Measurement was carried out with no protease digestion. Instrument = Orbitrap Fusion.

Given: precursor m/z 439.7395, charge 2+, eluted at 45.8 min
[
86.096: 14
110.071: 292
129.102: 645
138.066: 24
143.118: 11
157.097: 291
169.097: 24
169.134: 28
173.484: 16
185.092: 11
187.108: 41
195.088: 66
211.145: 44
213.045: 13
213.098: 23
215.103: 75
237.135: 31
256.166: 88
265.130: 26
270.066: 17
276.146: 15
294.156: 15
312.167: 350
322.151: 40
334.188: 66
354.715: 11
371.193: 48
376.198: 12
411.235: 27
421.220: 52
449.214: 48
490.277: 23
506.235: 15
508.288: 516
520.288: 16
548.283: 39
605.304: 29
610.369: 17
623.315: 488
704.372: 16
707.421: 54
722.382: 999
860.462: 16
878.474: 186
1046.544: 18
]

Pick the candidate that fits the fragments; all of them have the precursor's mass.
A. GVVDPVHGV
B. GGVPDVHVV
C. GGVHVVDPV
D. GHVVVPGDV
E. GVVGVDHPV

Choice A, GVVDPVHGV. Matches among the b and y ions: 9 for A, 1 for B, 1 for C, 3 for D and 6 for E.

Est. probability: 0.99
Annotation:
ion	m/z
y3	312.167
y4	411.235
y5	508.288
y6	623.315
y7	722.382
b2	157.097
b3	256.166
b4	371.193
b7	704.372
y3-H2O	294.156
y6-H2O	605.304
a2	129.102
p	878.474
internal VD-CO	187.108
internal HG	195.088
internal VD	215.103
internal VH	237.135
internal PVH	334.188
internal DPVH	449.214
imm. H	110.071